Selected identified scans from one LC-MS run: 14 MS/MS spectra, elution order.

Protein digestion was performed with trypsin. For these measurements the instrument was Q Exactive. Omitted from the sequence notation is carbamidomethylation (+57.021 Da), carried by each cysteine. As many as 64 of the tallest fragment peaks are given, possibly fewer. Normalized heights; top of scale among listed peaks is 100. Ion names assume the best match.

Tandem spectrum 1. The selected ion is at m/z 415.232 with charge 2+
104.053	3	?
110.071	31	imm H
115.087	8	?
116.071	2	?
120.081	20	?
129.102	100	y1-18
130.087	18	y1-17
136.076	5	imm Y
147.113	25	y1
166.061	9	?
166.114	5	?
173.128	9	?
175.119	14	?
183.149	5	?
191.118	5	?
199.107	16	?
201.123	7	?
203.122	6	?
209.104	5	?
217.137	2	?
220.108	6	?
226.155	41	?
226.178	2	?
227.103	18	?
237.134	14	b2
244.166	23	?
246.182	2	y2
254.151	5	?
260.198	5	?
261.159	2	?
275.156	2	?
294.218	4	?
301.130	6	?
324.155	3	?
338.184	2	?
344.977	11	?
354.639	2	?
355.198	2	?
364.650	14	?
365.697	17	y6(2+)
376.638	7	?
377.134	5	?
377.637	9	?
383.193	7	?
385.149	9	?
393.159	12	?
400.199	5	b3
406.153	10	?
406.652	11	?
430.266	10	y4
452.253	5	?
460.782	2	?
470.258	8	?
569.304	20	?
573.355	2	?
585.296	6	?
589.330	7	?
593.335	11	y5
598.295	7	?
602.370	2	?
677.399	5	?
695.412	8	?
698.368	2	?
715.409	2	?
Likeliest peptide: VHYPSVK, 0.95
Calculated mass: 828.4494 Da | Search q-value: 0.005 | Measured neutral mass: 828.449 Da | Order taken from the database: P4-S5

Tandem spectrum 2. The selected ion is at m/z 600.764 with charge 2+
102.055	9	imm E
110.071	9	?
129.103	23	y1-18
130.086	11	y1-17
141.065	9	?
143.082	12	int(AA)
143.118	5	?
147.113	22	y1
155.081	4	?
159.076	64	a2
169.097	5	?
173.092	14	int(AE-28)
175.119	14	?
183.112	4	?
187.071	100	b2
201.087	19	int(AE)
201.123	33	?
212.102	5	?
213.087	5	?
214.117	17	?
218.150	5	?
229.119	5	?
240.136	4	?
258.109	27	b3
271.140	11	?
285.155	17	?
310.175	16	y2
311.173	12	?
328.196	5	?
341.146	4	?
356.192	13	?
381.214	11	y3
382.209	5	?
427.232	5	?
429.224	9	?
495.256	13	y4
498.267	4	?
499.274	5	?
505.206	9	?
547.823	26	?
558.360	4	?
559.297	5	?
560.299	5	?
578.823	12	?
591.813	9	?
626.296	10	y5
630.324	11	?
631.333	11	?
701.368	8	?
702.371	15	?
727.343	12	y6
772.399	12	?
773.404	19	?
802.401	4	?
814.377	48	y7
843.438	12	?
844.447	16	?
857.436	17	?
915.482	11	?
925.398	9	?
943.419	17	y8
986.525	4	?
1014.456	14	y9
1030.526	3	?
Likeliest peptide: DAAESTMNAYK, 0.99
Calculated mass: 1199.5129 Da | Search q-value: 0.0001 | Measured neutral mass: 1199.513 Da | Order taken from the database: D1-A2

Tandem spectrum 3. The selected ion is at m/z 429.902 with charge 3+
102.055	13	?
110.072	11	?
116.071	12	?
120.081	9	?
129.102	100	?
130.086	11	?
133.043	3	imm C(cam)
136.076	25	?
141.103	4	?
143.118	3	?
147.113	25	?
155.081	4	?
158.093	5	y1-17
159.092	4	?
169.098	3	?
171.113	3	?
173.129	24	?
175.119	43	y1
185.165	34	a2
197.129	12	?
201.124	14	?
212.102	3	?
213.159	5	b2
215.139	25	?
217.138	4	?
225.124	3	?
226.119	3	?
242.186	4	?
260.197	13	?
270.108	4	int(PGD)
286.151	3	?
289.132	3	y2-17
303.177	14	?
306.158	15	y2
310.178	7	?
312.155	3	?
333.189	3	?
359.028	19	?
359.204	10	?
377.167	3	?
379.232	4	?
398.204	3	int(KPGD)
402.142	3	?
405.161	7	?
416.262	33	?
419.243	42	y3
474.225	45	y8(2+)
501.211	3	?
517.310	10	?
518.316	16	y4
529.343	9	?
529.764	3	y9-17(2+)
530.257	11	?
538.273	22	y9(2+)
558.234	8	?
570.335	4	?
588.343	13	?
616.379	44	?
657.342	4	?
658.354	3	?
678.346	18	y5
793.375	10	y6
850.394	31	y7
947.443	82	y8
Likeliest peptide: VIKPGDCVLMR, 0.99
Calculated mass: 1286.6839 Da | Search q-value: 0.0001 | Measured neutral mass: 1286.684 Da | Order taken from the database: V1-I2

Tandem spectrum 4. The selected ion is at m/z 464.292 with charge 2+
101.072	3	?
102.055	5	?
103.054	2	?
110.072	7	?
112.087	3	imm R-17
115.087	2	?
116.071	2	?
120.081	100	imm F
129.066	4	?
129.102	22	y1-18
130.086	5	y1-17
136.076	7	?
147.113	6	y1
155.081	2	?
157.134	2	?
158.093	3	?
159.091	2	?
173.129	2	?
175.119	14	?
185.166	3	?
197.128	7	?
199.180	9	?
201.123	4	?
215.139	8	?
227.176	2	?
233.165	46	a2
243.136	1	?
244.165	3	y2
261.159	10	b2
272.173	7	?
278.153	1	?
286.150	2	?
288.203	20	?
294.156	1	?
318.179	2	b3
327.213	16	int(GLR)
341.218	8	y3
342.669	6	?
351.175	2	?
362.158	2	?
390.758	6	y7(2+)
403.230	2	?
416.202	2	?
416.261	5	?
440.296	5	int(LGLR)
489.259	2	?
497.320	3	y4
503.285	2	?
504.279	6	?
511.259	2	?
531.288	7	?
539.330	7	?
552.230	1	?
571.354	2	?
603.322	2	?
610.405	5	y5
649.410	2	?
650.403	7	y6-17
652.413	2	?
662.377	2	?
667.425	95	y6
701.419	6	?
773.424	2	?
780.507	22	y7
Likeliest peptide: FLGLRPPK, 0.99
Calculated mass: 926.5702 Da | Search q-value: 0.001 | Measured neutral mass: 926.569 Da | Order taken from the database: none

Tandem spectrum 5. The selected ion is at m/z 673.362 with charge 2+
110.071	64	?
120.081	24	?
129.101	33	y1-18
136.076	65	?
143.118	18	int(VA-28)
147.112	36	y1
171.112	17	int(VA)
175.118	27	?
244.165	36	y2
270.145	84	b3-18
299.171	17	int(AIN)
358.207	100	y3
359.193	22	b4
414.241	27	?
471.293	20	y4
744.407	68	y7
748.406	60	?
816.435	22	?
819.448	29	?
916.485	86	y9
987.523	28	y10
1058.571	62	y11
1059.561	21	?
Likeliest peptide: STVAATAAMAINPK, 0.99
Calculated mass: 1344.7071 Da | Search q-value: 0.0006 | Measured neutral mass: 1344.709 Da | Order taken from the database: S1-V3, T6-A7, A8-A10

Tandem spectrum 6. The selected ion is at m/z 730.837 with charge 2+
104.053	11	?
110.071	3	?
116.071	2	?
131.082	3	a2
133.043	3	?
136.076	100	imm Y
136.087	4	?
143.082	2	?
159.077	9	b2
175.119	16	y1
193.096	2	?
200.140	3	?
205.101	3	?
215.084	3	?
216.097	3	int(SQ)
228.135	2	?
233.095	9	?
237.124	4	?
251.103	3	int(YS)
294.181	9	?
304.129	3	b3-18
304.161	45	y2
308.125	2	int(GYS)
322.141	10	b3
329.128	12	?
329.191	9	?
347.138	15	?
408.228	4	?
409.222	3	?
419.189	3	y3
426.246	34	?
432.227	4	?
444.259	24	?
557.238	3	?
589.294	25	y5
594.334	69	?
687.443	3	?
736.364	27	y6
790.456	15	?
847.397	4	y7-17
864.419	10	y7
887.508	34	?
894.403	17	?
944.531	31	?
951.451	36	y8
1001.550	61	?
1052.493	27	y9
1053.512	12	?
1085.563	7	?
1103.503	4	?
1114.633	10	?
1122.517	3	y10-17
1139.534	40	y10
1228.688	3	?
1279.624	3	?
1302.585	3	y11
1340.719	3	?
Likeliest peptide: TGYSTSQFGLDER, 0.99
Calculated mass: 1459.6579 Da | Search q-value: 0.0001 | Measured neutral mass: 1459.659 Da | Order taken from the database: T1-G2, G9-L10

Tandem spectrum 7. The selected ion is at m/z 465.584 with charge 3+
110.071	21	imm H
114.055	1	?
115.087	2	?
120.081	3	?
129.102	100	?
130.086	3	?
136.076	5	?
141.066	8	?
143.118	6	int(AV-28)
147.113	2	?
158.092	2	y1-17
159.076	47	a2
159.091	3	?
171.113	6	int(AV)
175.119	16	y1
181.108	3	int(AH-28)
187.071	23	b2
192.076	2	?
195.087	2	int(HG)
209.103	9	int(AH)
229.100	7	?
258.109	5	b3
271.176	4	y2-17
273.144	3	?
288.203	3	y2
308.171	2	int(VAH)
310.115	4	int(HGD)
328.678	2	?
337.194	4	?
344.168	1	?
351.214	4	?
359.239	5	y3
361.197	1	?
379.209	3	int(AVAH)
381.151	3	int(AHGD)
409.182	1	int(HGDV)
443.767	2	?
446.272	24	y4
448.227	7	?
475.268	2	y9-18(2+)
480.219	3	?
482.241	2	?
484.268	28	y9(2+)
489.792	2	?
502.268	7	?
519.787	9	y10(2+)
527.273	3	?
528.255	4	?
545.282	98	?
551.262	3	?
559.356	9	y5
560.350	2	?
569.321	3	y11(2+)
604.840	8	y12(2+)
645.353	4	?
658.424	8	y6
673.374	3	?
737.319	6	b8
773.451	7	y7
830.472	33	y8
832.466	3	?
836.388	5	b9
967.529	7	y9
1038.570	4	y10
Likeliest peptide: DAAVAHGDVLSAIR, 0.99
Calculated mass: 1393.7314 Da | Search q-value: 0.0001 | Measured neutral mass: 1393.730 Da | Order taken from the database: D1-A2

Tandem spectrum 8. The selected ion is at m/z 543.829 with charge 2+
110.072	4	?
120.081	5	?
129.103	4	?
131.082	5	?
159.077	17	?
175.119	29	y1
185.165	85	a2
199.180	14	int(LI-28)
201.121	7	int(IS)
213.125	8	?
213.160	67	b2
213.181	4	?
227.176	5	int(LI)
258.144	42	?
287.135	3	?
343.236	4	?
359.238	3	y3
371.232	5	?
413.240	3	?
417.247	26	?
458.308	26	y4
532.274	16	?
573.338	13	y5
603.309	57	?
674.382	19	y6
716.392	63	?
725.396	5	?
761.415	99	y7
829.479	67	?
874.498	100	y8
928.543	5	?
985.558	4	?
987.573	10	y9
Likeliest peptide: VLISTDVLAR, 0.99
Calculated mass: 1085.6445 Da | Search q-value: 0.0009 | Measured neutral mass: 1085.643 Da | Order taken from the database: L8-A9

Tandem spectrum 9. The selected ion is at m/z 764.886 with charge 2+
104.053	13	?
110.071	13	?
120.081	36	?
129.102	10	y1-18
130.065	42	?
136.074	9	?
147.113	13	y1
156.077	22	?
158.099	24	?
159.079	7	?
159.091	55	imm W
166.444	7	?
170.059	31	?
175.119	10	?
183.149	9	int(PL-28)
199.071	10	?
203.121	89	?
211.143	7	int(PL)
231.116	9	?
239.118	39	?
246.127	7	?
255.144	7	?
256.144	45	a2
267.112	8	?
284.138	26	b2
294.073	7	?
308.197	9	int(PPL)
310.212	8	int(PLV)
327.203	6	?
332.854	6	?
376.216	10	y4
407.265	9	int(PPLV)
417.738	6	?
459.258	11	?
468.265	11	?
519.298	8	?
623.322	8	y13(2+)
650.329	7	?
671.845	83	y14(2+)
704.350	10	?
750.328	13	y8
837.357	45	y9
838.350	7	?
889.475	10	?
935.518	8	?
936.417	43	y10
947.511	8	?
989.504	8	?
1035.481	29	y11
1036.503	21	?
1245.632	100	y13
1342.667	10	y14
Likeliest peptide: WPPLVVSGSDDGTAK, 0.99
Calculated mass: 1527.7569 Da | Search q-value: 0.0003 | Measured neutral mass: 1527.757 Da | Order taken from the database: P3-L4, G8-D11, G12-A14

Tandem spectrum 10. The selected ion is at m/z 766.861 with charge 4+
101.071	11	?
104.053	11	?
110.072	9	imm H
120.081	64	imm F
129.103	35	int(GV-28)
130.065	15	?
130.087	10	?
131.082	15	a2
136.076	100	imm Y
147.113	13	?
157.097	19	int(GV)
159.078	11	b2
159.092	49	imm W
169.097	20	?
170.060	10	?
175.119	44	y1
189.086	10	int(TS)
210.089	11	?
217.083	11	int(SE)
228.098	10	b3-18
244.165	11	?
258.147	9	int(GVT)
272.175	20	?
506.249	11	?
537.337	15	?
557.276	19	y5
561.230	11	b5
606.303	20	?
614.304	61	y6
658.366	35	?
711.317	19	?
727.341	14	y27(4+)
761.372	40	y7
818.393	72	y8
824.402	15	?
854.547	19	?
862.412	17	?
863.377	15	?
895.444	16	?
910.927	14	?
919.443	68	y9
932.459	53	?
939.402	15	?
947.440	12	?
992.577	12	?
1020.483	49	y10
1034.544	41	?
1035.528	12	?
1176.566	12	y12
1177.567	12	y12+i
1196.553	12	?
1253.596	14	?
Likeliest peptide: ASSEWILDCIAHGGDIYGVTTGFGGTSHR, 0.90
Calculated mass: 3063.4145 Da | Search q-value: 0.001 | Measured neutral mass: 3063.415 Da | Order taken from the database: A1-S2, S3-W5, I6-Y17, G18-V19, G25-H28

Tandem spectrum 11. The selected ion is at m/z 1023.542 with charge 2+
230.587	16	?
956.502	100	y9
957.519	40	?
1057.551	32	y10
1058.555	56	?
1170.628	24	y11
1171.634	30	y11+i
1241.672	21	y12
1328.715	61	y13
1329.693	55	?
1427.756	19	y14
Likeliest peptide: GALETFVSALTPIETSQGPK, 0.90
Calculated mass: 2045.0681 Da | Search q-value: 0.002 | Measured neutral mass: 2045.069 Da | Order taken from the database: G1-F6, P12-K20

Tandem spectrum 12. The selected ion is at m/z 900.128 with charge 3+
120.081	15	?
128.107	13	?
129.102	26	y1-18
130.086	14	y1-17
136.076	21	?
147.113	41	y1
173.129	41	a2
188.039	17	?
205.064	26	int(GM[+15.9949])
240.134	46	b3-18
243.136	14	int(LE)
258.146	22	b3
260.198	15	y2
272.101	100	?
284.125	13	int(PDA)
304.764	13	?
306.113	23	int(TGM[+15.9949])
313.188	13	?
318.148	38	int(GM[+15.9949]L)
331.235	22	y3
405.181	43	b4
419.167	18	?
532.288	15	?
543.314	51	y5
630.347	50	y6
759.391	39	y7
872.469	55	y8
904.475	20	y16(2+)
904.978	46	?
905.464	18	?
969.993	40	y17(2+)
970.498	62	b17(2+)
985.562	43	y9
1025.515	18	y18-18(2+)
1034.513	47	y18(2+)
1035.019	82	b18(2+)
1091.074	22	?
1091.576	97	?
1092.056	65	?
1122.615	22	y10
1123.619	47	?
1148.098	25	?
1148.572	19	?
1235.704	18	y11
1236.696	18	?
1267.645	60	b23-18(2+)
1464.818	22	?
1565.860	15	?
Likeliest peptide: VTGM[+15.9949]LLEMDQTEVLHLIESPDALK, 0.99
Calculated mass: 2697.3605 Da | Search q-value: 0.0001 | Measured neutral mass: 2697.362 Da | Order taken from the database: V1-G3, D9-V13, P20-D21

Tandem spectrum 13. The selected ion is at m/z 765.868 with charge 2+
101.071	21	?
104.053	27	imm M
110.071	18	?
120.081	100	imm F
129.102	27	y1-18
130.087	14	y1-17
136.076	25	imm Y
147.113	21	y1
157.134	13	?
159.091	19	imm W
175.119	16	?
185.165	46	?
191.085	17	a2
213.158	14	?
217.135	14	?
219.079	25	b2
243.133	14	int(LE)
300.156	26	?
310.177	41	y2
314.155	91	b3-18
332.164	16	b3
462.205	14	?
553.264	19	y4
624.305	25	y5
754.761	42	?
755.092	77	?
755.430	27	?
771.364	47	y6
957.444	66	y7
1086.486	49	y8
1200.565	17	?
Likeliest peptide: MSLLEWFANEYK, 0.99
Calculated mass: 1529.7225 Da | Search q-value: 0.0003 | Measured neutral mass: 1529.721 Da | Order taken from the database: M1-S2, N9-E10

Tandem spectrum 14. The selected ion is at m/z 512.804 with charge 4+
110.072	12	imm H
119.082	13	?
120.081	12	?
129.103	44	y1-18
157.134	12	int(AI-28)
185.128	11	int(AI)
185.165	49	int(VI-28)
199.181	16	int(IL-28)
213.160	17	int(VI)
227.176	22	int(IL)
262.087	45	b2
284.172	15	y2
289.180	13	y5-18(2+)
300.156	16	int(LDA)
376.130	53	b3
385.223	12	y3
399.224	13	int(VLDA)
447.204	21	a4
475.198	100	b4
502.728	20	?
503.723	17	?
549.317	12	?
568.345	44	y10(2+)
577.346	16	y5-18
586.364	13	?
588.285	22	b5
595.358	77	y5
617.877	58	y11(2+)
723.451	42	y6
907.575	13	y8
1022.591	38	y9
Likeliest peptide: TCNVILIVLDAIKPITHK, 0.99
Calculated mass: 2047.1864 Da | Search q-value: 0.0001 | Measured neutral mass: 2047.187 Da | Order taken from the database: T1-C2, A11-I12, P14-I15, H17-K18